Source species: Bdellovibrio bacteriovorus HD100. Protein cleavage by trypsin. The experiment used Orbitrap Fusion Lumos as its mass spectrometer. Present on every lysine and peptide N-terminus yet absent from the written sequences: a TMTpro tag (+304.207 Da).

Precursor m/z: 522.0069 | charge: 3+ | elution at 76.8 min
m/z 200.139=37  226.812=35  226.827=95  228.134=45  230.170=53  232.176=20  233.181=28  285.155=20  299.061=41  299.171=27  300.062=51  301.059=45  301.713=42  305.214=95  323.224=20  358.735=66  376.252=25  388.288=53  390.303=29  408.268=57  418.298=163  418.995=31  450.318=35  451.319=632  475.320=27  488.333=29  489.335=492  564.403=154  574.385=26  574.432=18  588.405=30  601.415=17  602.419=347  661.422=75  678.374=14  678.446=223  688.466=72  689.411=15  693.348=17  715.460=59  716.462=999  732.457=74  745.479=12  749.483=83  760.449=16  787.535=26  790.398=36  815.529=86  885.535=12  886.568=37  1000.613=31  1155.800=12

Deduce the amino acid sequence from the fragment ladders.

For the precursor at m/z 522.0069 in charge state 3+, the neutral mass is 1562.999 Da.

y series read C-terminus first; origin at water plus a proton (19.018):
y1 451.319: +432.301 = K(+304.21)
y2 564.403: +113.084 = L/I
y3 678.446: +114.043 = N
y4 749.483: +71.037 = A
Difference between MH+ and the last y ion: 814.52 = an unresolved gap

b ions read from the N-terminal end; the starting point is a proton (1.007):
b1 418.298: +417.291 = L/I with the terminal +304.21
b2 489.335: +71.037 = A
b3 602.419: +113.084 = L/I
b4 716.462: +114.043 = N
b5 815.529: +99.067 = V
b6 886.568: +71.039 = A
b7 1000.613: +114.045 = N
Remaining mass between the last b ion and MH+ - H2O: 545.38 = a gap (could be K(+304.21) + L/I, in either order)

Result: LALNVANIK, 1563.001 Da (calculated). Telling L from I takes more than these masses.

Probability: 0.95
Marked peaks: [(451.319, "y1 +K"), (564.403, "y2 +I"), (678.446, "y3 +N"), (749.483, "y4 +A"), (418.298, "b1 +L"), (489.335, "b2 +A"), (602.419, "b3 +L"), (716.462, "b4 +N"), (815.529, "b5 +V"), (886.568, "b6 +A"), (1000.613, "b7 +N"), (661.422, "y3-17"), (732.457, "y4-17"), (390.303, "a1"), (688.466, "a4"), (787.535, "a5"), (200.139, "internal LN-28"), (228.134, "internal LN"), (285.155, "internal NVA"), (299.171, "internal ALN"), (305.214, "intact tag")]